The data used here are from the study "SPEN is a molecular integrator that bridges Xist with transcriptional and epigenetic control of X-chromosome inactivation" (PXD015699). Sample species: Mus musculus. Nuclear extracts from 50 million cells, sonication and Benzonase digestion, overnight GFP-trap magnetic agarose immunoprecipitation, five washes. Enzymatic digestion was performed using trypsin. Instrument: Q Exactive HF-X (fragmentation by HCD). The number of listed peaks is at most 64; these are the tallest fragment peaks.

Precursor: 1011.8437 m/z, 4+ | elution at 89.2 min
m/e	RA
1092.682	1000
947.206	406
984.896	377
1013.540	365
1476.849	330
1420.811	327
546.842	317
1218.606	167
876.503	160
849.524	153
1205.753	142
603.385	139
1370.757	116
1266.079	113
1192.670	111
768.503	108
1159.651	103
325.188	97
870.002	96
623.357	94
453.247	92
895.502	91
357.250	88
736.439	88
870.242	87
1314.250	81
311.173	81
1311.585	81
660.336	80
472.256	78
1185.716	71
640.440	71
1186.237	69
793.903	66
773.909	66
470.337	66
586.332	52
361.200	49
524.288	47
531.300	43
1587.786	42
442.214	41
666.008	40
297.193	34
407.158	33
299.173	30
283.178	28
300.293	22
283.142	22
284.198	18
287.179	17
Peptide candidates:
#1 HLQLAIRNDEELNKLLGRVTIAQGGVLPNIQAVLLPK (confidence 0.90)
Mods: none
Calculated monoisotopic mass: 4043.3372 Da
Explained intensity: 57%
Bond coverage: 11 of 36
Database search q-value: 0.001
Annotated peaks: 1092.682 [y10], 947.206 [b26^3], 984.896 [b27^3], 1476.849 [b27^2], 546.842 [y10^2], 1205.753 [y11], 603.385 [y11^2], 1370.757 [b25^2], 768.503 [y7], 325.188 [int LPN], 453.247 [int PNIQ], 357.250 [y3], 660.336 [b11^2], 1185.716 [y23^2], 640.440 [y6], 773.909 [b13^2], 470.337 [y4], 361.200 [b3-H2O], 531.300 [b9^2], 299.173 [int QAV], 284.198 [int LLG]